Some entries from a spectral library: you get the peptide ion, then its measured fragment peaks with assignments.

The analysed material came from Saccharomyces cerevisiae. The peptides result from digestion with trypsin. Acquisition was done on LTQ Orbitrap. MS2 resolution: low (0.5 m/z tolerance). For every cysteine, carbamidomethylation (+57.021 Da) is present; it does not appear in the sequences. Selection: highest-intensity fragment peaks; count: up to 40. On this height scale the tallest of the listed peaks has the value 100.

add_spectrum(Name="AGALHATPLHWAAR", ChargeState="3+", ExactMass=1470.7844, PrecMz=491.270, mz_values=[317.12,320.66,387.41,425.01,425.99,448.76,450.19,453.95,455.21,461.35,467.48,468.41,470.28,471.23,472.17,473.38,474.57,476.19,477.01,478.27,479.47,480.37,481.17,482.04,483.16,484.08,485.32,503.14,504.26,512.11,523.18,533.17,536.69,537.87,539.54,543.72,571.19,580.45,640.28,832.45], intensity_values=[15,28,32,18,23,16,20,16,18,22,29,17,20,19,20,88,15,57,39,42,42,35,32,84,42,29,18,100,19,17,17,13,14,12,15,16,18,62,20,26], label=["y3","y5++","y10+++","","y7++","y12+++","b5","","","","","","","","","","","y8++","","","","","","","","","","y4","y4 iso1","y9++","","","","","","","","y10++","y5","b9"])
P(correct): 99%